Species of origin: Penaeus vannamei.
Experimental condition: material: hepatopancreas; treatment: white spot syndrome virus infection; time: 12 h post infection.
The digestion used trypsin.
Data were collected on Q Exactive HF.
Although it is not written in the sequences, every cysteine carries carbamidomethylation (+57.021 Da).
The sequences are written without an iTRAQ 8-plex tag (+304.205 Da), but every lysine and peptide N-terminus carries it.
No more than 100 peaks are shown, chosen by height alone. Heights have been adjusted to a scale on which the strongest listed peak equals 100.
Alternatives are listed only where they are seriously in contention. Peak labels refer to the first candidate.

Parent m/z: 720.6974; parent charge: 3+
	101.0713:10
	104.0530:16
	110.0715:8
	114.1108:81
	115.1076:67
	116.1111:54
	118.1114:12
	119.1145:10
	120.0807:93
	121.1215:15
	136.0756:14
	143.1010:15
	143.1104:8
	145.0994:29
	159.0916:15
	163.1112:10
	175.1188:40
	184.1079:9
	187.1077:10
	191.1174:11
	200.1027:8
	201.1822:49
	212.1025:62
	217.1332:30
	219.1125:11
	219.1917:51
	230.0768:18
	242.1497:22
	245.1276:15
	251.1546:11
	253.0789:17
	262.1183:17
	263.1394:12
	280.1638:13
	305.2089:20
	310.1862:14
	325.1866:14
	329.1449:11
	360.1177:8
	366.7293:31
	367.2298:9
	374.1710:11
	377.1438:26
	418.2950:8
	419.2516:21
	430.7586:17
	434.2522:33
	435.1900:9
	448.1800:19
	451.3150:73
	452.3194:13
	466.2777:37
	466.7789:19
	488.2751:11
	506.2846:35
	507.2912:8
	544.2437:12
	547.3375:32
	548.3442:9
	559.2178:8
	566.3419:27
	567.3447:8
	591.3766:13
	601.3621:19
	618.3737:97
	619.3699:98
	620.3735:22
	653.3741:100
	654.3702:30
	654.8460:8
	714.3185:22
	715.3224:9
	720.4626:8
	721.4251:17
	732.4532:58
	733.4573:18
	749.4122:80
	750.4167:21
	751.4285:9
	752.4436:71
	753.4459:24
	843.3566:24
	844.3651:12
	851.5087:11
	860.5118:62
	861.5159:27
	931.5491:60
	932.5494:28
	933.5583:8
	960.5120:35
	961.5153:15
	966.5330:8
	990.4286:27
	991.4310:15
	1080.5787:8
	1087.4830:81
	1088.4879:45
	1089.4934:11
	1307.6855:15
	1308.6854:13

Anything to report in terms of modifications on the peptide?
Negative.

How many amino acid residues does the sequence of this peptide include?
Residue count: 15.

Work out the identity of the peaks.
104.0530 imm. M, 114.1108 tag reporter, 115.1076 tag reporter, 116.1111 tag reporter, 118.1114 tag reporter, 119.1145 tag reporter, 121.1215 tag reporter, 136.0756 imm. Y, 175.1188 y1, 219.1125 y3^2, 305.2089 tag ion, 325.1866 internal-PNL, 374.1710 internal-PFE, 377.1438 internal-NFD, 434.2522 b1, 544.2437 y8^2, 547.3375 b2, 548.3442 b2 13C, 618.3737 b3, 714.3185 y5, 715.3224 y5 13C, 721.4251 a4, 749.4122 b4, 750.4167 b4 13C, 843.3566 y6, 844.3651 y6 13C, 960.5120 b6, 961.5153 b6 13C, 990.4286 y7, 991.4310 y7 13C, 1087.4830 y8, 1088.4879 y8 13C, 1089.4934 y8 13C2

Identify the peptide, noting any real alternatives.
ELAMPNLPFEYNFDR - firm